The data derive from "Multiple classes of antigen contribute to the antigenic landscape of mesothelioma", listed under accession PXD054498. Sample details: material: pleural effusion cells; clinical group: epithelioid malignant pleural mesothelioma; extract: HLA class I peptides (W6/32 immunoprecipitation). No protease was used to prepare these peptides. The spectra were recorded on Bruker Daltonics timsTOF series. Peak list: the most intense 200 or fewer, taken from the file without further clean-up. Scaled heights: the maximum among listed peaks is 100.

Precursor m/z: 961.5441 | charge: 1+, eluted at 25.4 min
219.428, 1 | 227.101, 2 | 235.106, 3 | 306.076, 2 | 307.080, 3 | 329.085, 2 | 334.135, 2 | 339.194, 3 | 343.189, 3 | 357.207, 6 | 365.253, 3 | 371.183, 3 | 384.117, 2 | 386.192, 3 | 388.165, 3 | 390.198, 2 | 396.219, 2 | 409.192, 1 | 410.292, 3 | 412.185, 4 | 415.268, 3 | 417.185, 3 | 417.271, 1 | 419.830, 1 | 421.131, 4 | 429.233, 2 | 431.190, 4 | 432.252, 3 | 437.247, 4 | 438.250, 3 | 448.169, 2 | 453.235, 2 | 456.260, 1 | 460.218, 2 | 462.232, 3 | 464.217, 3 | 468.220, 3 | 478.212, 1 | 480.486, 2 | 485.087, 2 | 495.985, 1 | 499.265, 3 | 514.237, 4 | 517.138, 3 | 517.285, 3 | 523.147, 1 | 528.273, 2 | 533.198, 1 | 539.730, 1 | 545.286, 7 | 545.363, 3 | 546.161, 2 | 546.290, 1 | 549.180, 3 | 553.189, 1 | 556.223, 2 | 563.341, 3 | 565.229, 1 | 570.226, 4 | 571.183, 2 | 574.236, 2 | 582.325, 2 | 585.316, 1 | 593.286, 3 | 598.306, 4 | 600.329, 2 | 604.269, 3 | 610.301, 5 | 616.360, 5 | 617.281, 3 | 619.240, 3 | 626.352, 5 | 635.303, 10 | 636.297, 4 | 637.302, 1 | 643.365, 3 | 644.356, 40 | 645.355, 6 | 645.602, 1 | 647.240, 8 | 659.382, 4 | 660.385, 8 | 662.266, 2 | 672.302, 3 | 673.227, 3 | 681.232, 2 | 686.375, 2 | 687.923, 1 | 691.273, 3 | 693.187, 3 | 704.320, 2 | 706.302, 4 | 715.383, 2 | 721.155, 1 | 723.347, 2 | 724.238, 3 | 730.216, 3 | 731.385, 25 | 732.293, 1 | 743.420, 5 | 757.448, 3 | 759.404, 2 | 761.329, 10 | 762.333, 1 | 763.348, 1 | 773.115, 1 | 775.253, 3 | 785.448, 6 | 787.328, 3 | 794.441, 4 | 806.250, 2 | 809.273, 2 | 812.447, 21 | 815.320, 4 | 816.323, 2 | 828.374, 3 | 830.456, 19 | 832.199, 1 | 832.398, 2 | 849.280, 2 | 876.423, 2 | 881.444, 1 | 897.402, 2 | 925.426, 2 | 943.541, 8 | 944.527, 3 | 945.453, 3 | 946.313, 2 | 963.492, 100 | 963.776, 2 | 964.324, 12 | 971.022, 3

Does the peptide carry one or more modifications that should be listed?
No, none to report.

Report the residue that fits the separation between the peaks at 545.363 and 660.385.
They sit 115.022 apart, and that matches aspartate (D) (residue mass 115.027).

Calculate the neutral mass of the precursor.
The calculation (m/z − 1.00728) × 1 returns 960.537 Da.

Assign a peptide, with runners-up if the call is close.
{"STIDKVSVL": 0.99}

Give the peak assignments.
343.189 is internal-DKV, 357.207 is internal-IDK, 417.185 is b4, 417.271 is y4, 517.285 is a5, 545.286 is b5, 545.363 is y5, 546.290 is b5 isotope, 616.360 is a6, 626.352 is b6-H2O, 643.365 is y6-NH3, 644.356 is b6, 645.355 is b6 isotope, 660.385 is y6, 731.385 is b7, 812.447 is b8-H2O, 830.456 is b8, 943.541 is precursor-H2O, 944.527 is precursor-NH3

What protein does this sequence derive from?
Prolyl 4-hydroxylase subunit alpha-1 (P4HA1, P13674), residues 200 to 208.

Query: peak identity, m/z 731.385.
The peak at m/z 731.385 is the ion b7, which here means the first 7 residues (STIDKVS), charge 1+.

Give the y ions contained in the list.
y4, y5 and y6.